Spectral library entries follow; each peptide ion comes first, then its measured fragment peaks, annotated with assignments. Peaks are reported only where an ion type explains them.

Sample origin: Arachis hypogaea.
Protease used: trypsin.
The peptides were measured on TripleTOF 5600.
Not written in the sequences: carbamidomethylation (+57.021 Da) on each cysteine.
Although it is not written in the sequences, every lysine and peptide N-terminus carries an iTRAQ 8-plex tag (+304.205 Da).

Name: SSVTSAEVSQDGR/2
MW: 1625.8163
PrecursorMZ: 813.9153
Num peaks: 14
232.144 88 y2
392.240 17 b1
479.265 29 b2
560.328 23 b3-H2O
562.265 29 y5
578.335 25 b3
661.320 41 y6
679.386 42 b4
861.391 35 y8
948.423 35 y9
1049.486 81 y10
1065.567 32 b8
1395.692 42 b11
1626.814 999 precursor
Certainty: firm

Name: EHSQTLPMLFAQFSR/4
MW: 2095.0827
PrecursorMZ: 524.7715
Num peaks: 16
110.073 761 Imm-H
158.095 352 y1-NH3
175.119 489 y1
305.214 628 cleaved tag
409.221 435 y3
434.255 490 b1
537.280 607 y4
571.308 233 b2
608.318 999 y5
755.387 568 y6
768.384 253 b4-H2O
869.447 234 b5-H2O
887.444 763 b5
982.513 361 b6-H2O
1000.543 385 b6
1228.643 290 b8
Certainty: firm